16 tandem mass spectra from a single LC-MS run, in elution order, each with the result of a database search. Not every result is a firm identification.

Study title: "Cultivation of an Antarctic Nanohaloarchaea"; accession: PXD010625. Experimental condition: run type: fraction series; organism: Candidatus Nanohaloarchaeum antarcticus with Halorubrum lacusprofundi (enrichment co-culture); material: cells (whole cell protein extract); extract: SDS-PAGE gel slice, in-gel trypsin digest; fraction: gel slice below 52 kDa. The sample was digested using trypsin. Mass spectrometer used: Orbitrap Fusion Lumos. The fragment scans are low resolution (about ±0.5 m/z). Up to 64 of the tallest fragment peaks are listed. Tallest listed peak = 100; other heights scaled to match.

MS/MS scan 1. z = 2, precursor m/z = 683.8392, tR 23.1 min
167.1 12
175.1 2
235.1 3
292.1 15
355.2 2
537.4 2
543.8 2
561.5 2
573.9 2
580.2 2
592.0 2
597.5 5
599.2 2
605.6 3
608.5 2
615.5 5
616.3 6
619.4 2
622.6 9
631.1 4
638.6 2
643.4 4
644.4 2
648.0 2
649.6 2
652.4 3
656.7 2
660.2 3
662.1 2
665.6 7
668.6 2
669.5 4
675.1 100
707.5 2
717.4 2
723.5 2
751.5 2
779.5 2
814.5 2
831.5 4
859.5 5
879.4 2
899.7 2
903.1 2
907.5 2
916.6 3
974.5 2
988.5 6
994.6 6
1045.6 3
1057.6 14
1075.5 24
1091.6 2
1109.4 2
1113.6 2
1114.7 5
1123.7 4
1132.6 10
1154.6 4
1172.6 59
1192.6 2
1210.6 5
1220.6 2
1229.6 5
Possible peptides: no peptide assigned

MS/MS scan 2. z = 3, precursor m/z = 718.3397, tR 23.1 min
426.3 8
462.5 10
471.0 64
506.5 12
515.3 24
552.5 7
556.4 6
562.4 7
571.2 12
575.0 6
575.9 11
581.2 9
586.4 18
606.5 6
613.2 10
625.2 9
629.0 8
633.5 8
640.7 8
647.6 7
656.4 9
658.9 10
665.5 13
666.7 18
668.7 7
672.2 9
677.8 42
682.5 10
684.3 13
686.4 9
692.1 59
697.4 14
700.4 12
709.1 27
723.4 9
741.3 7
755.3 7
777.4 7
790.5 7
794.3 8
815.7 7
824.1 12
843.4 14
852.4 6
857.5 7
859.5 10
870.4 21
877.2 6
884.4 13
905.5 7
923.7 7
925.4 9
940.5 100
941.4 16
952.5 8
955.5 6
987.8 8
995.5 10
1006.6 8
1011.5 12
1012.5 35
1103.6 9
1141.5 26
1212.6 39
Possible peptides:
  KEPEEGAEAAEAPQEAPAEAK as its M+1 isotope [confident, 99%]
Molecular formula: C90H142N24O37 | Intensity explained: 46%
Matched peaks: 515.3 is y5, 586.4 is y6 +A, 843.4 is y8 +QE, 940.5 is y9 +P, 1011.5 is y10 +A, 506.5 is y10²⁺, 606.5 is y12²⁺ +AE, 613.2 is b5, 741.3 is b7 +GA, 870.4 is b8 +E, 1141.5 is b11 +AAE, 1212.6 is b12 +A, 723.4 is b7-H2O, 852.4 is b8-H2O, 471.0 is y9²⁺ or b9²⁺, 571.2 is b11²⁺ or y11²⁺, 697.4 is y7-H2O or y14-H2O²⁺, 1012.5 is b10 or y20²⁺

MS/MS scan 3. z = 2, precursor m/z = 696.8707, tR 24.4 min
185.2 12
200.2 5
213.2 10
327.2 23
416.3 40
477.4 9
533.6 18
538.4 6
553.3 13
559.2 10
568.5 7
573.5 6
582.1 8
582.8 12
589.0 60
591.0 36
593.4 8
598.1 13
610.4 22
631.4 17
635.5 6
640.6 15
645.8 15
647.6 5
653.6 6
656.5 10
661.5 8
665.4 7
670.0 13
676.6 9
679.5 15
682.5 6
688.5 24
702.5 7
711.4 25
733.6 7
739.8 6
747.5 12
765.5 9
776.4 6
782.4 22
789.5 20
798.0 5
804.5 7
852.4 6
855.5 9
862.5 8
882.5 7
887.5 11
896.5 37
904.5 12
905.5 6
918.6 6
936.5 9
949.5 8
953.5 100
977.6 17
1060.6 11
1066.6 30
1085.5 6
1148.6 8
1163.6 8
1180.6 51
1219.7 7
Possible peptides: none found

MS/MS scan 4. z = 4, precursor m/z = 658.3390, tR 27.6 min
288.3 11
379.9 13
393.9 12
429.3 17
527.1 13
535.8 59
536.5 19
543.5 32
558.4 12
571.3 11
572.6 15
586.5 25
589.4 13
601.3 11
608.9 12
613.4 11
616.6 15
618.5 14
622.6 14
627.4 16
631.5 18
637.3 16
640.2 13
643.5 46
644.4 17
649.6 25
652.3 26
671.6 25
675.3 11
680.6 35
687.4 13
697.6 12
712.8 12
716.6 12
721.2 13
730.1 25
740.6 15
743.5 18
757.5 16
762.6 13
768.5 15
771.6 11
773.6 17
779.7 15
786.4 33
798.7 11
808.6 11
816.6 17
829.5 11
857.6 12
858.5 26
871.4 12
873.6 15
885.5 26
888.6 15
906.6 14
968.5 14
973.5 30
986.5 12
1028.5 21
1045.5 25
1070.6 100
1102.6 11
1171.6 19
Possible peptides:
  RKDTDAVVTTGGTGVTPDDVTPEAVK as its M+1 isotope [confident, 99%]
Molecular formula: C110H185N31O43 | Intensity explained: 43%
Matched peaks: 543.5 is y5, 644.4 is y6 +T, 743.5 is y7 +V, 858.5 is y8 +D, 973.5 is y9 +D, 1070.6 is y10 +P, 535.8 is y10²⁺, 1171.6 is y11 +T, 586.5 is y11²⁺, 687.4 is b6, 786.4 is b7 +V, 393.9 is b7²⁺, 885.5 is b8 +V, 986.5 is b9 +T, 601.3 is b12²⁺ +TGG, 680.6 is b14²⁺ +TG, 730.1 is b15²⁺ +V, 627.4 is y6-NH3, 768.5 is b7-H2O

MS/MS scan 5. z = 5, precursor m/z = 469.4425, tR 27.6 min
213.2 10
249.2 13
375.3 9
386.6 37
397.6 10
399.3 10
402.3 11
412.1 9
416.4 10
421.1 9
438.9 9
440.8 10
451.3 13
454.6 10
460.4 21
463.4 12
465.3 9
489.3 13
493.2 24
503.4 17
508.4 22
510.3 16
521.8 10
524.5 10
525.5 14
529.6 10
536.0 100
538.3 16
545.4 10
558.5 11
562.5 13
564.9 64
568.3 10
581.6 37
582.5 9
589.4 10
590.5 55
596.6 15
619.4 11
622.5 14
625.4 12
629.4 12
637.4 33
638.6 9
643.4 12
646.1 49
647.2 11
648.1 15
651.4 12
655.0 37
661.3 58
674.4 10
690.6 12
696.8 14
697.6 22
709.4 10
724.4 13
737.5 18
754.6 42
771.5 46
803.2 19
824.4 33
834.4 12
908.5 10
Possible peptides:
  MVSGYLSPDVDKAAHPEELRK as its M+1 isotope [confident, 99%]
Molecular formula: C102H164N28O33S | Intensity explained: 34%
Matched peaks: 416.4 is y3 +LRK, 545.4 is y4 +E, 674.4 is y5 +E, 771.5 is y6 +P, 386.6 is y6²⁺, 908.5 is y7 +H, 754.6 is y13²⁺, 803.2 is y14²⁺ +P, 536.0 is y14³⁺, 564.9 is y15³⁺ +S, 375.3 is b4, 538.3 is b5 +Y, 651.4 is b6 +L, 525.5 is b10²⁺, 399.3 is y3-NH3, 213.2 is b2-H2O

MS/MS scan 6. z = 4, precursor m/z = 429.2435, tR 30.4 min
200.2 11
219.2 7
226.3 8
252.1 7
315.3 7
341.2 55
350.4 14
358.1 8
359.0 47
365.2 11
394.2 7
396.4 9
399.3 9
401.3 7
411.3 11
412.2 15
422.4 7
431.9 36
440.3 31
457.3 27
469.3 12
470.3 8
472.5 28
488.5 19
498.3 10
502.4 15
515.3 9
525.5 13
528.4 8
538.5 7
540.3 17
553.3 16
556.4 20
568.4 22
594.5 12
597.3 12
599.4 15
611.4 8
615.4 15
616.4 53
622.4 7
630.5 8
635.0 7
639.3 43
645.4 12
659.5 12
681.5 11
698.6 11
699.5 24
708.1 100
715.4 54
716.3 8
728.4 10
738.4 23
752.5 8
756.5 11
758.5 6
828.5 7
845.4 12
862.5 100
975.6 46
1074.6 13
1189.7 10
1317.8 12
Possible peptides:
  VAKPGADVIFVNHFAK as its M+1 isotope [confident, 99%]
Molecular formula: C81H125N21O20 | Intensity explained: 61%
Matched peaks: 365.2 is y3 +FAK, 502.4 is y4 +H, 616.4 is y5 +N, 715.4 is y6 +V, 862.5 is y7 +F, 431.9 is y7²⁺, 975.6 is y8 +I, 488.5 is y8²⁺, 1074.6 is y9 +V, 359.0 is y9³⁺, 1189.7 is y10 +D, 1317.8 is y12 +GA, 659.5 is y12²⁺, 440.3 is y12³⁺, 708.1 is y13²⁺ +P, 472.5 is y13³⁺, 515.3 is y14³⁺ +K, 396.4 is b4, 639.3 is b7 +GAD, 738.4 is b8 +V, 200.2 is y2-H2O, 845.4 is y7-NH3, 540.3 is b11-H2O²⁺, 597.3 is b12-H2O²⁺, 611.4 is a7, 716.3 is y6 iso1

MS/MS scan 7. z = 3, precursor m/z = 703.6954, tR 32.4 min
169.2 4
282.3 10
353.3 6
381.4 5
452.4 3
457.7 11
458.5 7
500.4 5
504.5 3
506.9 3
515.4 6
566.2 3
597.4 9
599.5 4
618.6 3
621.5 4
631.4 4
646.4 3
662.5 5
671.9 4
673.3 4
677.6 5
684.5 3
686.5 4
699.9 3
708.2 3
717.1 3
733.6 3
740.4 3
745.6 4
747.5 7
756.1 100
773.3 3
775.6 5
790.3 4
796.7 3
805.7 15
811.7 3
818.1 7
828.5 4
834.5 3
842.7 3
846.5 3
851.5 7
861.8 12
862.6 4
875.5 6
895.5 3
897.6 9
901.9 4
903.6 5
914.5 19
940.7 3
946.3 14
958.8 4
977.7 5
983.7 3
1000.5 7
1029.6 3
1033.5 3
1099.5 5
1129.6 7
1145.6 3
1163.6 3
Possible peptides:
  AFPALVPATPN(+0.98)DPATEANRR [probable, 85%]
  something else [unlikely, 15%]
Molecular formula: C92H145N27O30 | Intensity explained: 47%
Matched peaks: 914.5 is y8, 457.7 is y8²⁺, 1029.6 is y9 +D, 621.5 is y11²⁺ +PN(+0.98), 671.9 is y12²⁺ +T, 756.1 is y14²⁺ +PA, 805.7 is y15²⁺ +V, 861.8 is y16²⁺ +L, 897.6 is y17²⁺ +A, 946.3 is y18²⁺ +P, 500.4 is b5, 599.5 is b6 +V

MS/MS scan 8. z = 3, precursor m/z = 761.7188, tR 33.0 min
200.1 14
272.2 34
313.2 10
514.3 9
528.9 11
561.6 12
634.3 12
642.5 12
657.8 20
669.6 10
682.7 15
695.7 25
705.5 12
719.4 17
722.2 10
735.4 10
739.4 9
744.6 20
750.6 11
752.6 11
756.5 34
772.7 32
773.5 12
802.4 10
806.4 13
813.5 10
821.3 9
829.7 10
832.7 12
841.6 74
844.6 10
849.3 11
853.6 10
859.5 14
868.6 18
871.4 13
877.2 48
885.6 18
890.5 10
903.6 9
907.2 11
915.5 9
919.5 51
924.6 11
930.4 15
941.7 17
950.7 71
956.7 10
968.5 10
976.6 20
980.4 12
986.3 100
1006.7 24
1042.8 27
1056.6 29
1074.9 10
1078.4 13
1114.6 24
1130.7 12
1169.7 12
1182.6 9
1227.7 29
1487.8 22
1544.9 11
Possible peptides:
  GAALAFAH(+57.02)GFNIHYNQIEPR [likely, 70%]
  something else [unlikely, 30%]
Matched peaks: 272.2 is y2 +PR, 514.3 is y4 +IE, 756.5 is y6 +NQ, 919.5 is y7 +Y, 1056.6 is y8 +H, 528.9 is y8²⁺, 1169.7 is y9 +I, 1487.8 is y12 +GFN, 744.6 is y12²⁺, 841.6 is y13²⁺ +H(+57.02), 561.6 is y13³⁺, 877.2 is y14²⁺ +A, 950.7 is y15²⁺ +F, 986.3 is y16²⁺ +A, 657.8 is y16³⁺, 1042.8 is y17²⁺ +L, 695.7 is y17³⁺, 1078.4 is y18²⁺ +A, 719.4 is y18³⁺, 200.1 is b3 +GAA, 313.2 is b4 +L, 853.6 is b9, 1114.6 is b11 +FN, 1227.7 is b12 +I, 821.3 is b15²⁺ +HYN, 885.6 is b16²⁺ +Q, 1006.7 is b18²⁺ +IE, 739.4 is y6-NH3, 735.4 is y12-H2O²⁺, 832.7 is y13-H2O²⁺, 642.5 is y5 or y10²⁺

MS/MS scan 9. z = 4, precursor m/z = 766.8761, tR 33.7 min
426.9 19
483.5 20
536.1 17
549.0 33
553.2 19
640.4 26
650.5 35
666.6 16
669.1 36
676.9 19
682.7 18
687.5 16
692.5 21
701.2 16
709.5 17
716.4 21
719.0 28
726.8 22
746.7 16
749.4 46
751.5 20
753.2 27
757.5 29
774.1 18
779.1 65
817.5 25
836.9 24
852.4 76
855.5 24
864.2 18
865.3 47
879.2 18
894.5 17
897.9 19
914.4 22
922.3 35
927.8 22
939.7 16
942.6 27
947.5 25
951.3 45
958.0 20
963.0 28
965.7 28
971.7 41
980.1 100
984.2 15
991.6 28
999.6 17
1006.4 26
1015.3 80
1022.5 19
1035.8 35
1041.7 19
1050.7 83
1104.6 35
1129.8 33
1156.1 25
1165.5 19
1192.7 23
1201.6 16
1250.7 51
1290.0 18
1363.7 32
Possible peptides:
  LANPDLEVIAAGGDGDGYGIGGNH(+57.02)FIHTAR [unlikely, 15%]
  LANPDLEVIAAGGDGDGYGIGGNHFIH(+57.02)TAR [unlikely, 15%]
  something else [likely, 70%]
Matched peaks (best match): 640.4 is y11²⁺, 779.1 is y14²⁺ +GYG, 836.9 is y15²⁺ +D, 922.3 is y17²⁺ +DG, 951.3 is y18²⁺ +G, 1015.3 is y20²⁺ +AG, 1050.7 is y21²⁺ +A, 753.2 is b7, 852.4 is b8 +V, 947.5 is b9-H2O, 669.1 is y12²⁺ or b14²⁺, 865.3 is y16²⁺ or b18²⁺

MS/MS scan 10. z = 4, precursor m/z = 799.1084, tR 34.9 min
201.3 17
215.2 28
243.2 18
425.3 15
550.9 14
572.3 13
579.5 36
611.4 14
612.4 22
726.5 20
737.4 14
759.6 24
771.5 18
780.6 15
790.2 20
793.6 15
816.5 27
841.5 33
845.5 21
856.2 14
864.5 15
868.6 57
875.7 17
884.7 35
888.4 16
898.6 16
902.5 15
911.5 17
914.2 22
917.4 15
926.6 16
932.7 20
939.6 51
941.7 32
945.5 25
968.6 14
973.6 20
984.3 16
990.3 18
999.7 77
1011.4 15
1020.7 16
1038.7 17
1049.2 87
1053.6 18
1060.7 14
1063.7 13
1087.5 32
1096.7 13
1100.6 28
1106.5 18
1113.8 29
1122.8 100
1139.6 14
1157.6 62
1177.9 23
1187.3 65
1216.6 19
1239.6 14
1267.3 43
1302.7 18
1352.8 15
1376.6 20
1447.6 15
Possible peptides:
  ELAEFAC(+57.02)EFVDDGRGPAGDPDEGFTVAH(+57.02)K [likely, 65%]
  something else [unlikely, 35%]
Matched peaks: 612.4 is y5, 816.5 is y7 +GF, 945.5 is y8 +E, 1060.7 is y9 +D, 1157.6 is y10 +P, 579.5 is y10²⁺, 856.2 is y16²⁺, 884.7 is y17²⁺ +G, 941.7 is y18²⁺ +D, 999.7 is y19²⁺ +D, 1049.2 is y20²⁺ +V, 1122.8 is y21²⁺ +F, 1187.3 is y22²⁺ +E, 1267.3 is y23²⁺ +C(+57.02), 1302.7 is y24²⁺ +A, 243.2 is b2 +EL, 1139.6 is y10-H2O, 1113.8 is y21-H2O²⁺, 425.3 is b4-H2O, 572.3 is b5-H2O, 215.2 is a2

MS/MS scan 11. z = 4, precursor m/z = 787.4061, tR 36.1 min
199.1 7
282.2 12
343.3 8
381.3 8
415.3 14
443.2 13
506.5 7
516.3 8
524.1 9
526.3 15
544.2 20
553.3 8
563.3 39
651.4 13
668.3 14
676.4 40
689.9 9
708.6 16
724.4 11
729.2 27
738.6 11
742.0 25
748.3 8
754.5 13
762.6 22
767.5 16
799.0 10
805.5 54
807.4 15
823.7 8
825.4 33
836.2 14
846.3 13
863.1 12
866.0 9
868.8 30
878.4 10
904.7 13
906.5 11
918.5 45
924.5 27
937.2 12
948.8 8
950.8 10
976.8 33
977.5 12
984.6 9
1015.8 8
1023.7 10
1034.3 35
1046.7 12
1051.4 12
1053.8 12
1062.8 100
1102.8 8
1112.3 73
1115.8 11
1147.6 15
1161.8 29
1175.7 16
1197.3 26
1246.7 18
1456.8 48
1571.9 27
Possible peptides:
  TPTDEPLAVVGN(+0.98)GSHVDPIAEKLELGYPAR [probable, 90%]
Molecular formula: C139H220N36O47 | Intensity explained: 76%
Matched peaks: 343.3 is y3 +PAR, 506.5 is y4 +Y, 563.3 is y5 +G, 676.4 is y6 +L, 805.5 is y7 +E, 918.5 is y8 +L, 1046.7 is y9 +K, 524.1 is y9²⁺, 1175.7 is y10 +E, 1246.7 is y11 +A, 1456.8 is y13 +PI, 1571.9 is y14 +D, 836.2 is y15²⁺ +V, 904.7 is y16²⁺ +H, 976.8 is y18²⁺ +GS, 651.4 is y18³⁺, 1034.3 is y19²⁺ +N(+0.98), 689.9 is y19³⁺, 1062.8 is y20²⁺ +G, 1112.3 is y21²⁺ +V, 742.0 is y21³⁺, 1161.8 is y22²⁺ +V, 1197.3 is y23²⁺ +A, 868.8 is y25³⁺ +PL, 1015.8 is y29³⁺, 199.1 is b2 +TP, 415.3 is b4 +TD, 544.2 is b5 +E, 754.5 is b7 +PL, 825.4 is b8 +A, 924.5 is b9 +V, 1023.7 is b10 +V, 846.3 is b17²⁺, 1051.4 is b21²⁺, 526.3 is b5-H2O, 807.4 is b8-H2O, 906.5 is b9-H2O, 516.3 is a5, 282.2 is b3-H2O or y5²⁺

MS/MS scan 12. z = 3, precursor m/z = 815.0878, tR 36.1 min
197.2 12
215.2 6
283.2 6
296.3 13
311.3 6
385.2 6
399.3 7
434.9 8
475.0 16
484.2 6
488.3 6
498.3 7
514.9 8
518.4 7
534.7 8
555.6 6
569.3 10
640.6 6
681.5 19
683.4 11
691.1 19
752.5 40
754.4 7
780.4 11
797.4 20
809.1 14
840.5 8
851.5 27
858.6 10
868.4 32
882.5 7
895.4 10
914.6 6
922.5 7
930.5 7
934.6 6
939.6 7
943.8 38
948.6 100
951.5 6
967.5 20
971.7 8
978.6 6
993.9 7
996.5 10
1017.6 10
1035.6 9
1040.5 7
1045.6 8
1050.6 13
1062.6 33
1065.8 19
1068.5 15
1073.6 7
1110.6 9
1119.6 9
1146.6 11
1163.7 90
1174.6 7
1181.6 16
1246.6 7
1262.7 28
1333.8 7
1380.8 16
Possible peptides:
  ITVPN(+0.98)GDLANNAVTNPVAYETLR [likely, 70%]
  ITVPNGDLAN(+0.98)NAVTNPVAYETLR [unlikely, 10%]
  something else [unlikely, 20%]
Matched peaks (best match): 518.4 is y4, 681.5 is y5 +Y, 752.5 is y6 +A, 851.5 is y7 +V, 948.6 is y8 +P, 475.0 is y8²⁺, 1062.6 is y9 +N, 1163.7 is y10 +T, 1262.7 is y11 +V, 1333.8 is y12 +A, 1065.8 is y20²⁺, 215.2 is b2 +IT, 882.5 is b9, 996.5 is b10 +N, 1110.6 is b11 +N, 1181.6 is b12 +A, 797.4 is b16²⁺, 1045.6 is y9-NH3, 1146.6 is y10-NH3, 197.2 is b2-H2O, 296.3 is b3-H2O, 978.6 is b10-H2O, 498.3 is a5, 809.1 is precursor-H2O³⁺

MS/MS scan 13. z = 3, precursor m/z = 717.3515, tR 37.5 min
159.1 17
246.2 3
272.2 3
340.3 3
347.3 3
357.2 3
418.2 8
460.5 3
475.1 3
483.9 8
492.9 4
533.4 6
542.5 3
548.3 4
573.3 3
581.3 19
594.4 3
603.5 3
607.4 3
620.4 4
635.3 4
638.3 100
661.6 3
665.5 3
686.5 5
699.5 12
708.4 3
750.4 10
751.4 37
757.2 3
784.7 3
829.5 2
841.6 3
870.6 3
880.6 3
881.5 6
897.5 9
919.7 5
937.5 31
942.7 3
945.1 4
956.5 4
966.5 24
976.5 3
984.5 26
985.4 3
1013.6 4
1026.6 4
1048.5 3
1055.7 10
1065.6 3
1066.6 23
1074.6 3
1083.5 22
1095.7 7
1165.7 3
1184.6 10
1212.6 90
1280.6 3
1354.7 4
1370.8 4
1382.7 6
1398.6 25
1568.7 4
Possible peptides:
  TVRYDDFSVEWLGYATAR as its M+1 isotope [confident, 99%]
Molecular formula: C98H141N25O30 | Intensity explained: 74%
Matched peaks: 246.2 is y2 +AR, 347.3 is y3 +T, 418.2 is y4 +A, 581.3 is y5 +Y, 638.3 is y6 +G, 751.4 is y7 +L, 937.5 is y8 +W, 1066.6 is y9 +E, 1165.7 is y10 +V, 357.2 is b3 +TVR, 635.3 is b5 +YD, 750.4 is b6 +D, 984.5 is b8 +FS, 492.9 is b8²⁺, 1083.5 is b9 +V, 542.5 is b9²⁺, 1212.6 is b10 +E, 1398.6 is b11 +W, 699.5 is b11²⁺, 1568.7 is b13 +LG, 620.4 is y6-H2O, 1048.5 is y9-H2O, 1382.7 is y12-NH3, 1184.6 is a10, 159.1 is immonium W, 985.4 is b8 iso1

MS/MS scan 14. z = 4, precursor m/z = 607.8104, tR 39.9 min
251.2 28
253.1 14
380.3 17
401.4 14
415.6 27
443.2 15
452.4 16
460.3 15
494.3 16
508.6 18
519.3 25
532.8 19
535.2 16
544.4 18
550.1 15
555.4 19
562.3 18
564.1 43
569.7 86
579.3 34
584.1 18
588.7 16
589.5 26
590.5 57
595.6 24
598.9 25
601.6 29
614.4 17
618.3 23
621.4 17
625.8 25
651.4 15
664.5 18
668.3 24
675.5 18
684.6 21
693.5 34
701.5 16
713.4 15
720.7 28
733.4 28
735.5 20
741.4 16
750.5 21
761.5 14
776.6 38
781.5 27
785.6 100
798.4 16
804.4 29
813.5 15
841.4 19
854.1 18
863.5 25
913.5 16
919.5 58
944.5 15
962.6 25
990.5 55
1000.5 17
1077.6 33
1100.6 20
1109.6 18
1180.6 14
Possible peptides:
  ATLDTLLTETGMAGGDVIDQLHR as its M+1 isotope [unlikely, 35%]
  something else [likely, 65%]
Matched peaks: 668.3 is y5, 781.5 is y6 +I, 1109.6 is y10, 555.4 is y10²⁺, 1180.6 is y11 +A, 590.5 is y11²⁺, 735.5 is y14²⁺ +TGM, 863.5 is y7-NH3

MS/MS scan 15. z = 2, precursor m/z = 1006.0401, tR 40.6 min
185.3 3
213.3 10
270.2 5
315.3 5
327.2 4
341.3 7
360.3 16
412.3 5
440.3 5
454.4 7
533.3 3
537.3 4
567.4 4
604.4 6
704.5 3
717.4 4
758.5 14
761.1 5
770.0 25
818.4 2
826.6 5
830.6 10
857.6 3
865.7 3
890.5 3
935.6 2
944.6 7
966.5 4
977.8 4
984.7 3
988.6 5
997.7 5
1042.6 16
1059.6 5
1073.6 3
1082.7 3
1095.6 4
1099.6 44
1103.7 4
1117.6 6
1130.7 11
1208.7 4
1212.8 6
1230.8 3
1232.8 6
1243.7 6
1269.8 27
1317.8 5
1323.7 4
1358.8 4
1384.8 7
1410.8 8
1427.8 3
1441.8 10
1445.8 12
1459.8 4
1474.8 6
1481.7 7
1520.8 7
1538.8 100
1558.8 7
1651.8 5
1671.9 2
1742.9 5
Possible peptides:
  VLFLPGDGIGPDIIAQTER [probable, 90%]
Molecular formula: C91H147N23O28 | Intensity explained: 58%
Matched peaks: 533.3 is y4, 604.4 is y5 +A, 717.4 is y6 +I, 830.6 is y7 +I, 1042.6 is y9 +PD, 1099.6 is y10 +G, 1212.8 is y11 +I, 1269.8 is y12 +G, 1384.8 is y13 +D, 1441.8 is y14 +G, 1538.8 is y15 +P, 770.0 is y15²⁺, 1651.8 is y16 +L, 826.6 is y16²⁺, 213.3 is b2 +VL, 360.3 is b3 +F, 1082.7 is y10-NH3, 1520.8 is y15-H2O, 185.3 is a2

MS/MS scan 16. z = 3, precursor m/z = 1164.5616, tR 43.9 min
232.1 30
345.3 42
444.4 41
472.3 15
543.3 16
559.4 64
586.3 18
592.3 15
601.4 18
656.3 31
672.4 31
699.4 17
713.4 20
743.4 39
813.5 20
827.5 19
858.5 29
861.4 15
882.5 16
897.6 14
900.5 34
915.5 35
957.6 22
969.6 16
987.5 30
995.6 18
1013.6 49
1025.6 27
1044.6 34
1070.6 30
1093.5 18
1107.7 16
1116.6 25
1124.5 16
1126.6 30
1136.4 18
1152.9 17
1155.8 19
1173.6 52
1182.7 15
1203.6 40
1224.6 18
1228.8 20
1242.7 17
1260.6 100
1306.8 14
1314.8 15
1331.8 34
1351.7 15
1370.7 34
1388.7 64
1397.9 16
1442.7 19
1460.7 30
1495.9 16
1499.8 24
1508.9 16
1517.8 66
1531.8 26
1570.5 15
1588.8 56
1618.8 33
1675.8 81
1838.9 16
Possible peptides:
  AEVQDIDEIIVSLGGNYSAEQSEED(+57.02)AIDVLGR [unlikely, 30%]
  AEVQDIDEIIVSLGGNYSAEQSE(+57.02)EDAIDVLGR [unlikely, 25%]
  AEVQDIDEIIVSLGGNYSAEQSEE(+57.02)DAIDVLGR [unlikely, 15%]
  something else [unlikely, 30%]
Matched peaks (best match): 232.1 is y2 +GR, 345.3 is y3 +L, 444.4 is y4 +V, 559.4 is y5 +D, 672.4 is y6 +I, 743.4 is y7 +A, 915.5 is y8 +D(+57.02), 1044.6 is y9 +E, 1173.6 is y10 +E, 1260.6 is y11 +S, 1388.7 is y12 +Q, 1517.8 is y13 +E, 1588.8 is y14 +A, 1675.8 is y15 +S, 1838.9 is y16 +Y, 543.3 is b5, 656.3 is b6 +I, 900.5 is b8 +DE, 1013.6 is b9 +I, 1126.6 is b10 +I, 713.4 is b13²⁺ +VSL, 827.5 is b16²⁺ +GGN, 1116.6 is b21²⁺, 1224.6 is b23²⁺ +SE, 897.6 is y8-H2O, 1242.7 is y11-H2O, 1370.7 is y12-H2O, 1499.8 is y13-H2O, 882.5 is b8-H2O, 995.6 is b9-H2O, 1107.7 is b21-H2O²⁺